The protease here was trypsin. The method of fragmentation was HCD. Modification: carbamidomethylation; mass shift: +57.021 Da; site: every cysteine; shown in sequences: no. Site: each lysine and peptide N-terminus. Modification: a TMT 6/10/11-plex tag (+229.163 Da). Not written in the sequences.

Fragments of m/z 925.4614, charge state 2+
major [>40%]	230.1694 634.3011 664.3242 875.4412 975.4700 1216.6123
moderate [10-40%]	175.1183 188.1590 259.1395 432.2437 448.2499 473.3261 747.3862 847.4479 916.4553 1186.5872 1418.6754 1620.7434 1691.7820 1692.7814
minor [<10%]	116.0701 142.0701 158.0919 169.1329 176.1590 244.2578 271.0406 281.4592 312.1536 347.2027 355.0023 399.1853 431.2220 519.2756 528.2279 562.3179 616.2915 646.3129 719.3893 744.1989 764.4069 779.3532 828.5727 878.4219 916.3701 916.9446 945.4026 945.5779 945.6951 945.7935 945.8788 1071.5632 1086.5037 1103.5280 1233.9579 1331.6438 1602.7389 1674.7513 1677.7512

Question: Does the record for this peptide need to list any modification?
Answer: Affirmative: oxidation on W1.

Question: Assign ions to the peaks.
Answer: 158.0919 y1-NH3; 175.1183 y1; 230.1694 intact tag; 259.1395 y2-NH3; 312.1536 internal-PVD; 347.2027 y3; 399.1853 internal-PVDS; 431.2220 y4-NH3; 432.2437 b1; 448.2499 y4; 519.2756 b2; 528.2279 internal-PVDSE; 616.2915 b3-H2O; 634.3011 b3; 646.3129 y6-H2O; 664.3242 y6; 719.3893 a4; 747.3862 b4; 779.3532 y7; 847.4479 a5; 875.4412 b5; 878.4219 y8; 916.4553 precursor-H2O++; 916.9446 precursor-NH3++; 975.4700 y9; 1071.5632 b7; 1086.5037 y10-NH3; 1103.5280 y10; 1186.5872 b8; 1216.6123 y11; 1331.6438 y12; 1418.6754 y13

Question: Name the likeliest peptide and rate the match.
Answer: {"W[Oxidation]SDLQPVDSETATR": "90%"}

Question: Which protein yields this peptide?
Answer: Radial spoke head protein 9 homolog (RSP9, Q27YU5), residues 91 to 104.

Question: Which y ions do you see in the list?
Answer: y1, y3, y4, y6, y7, y8, y9, y10, y11, y12 and y13.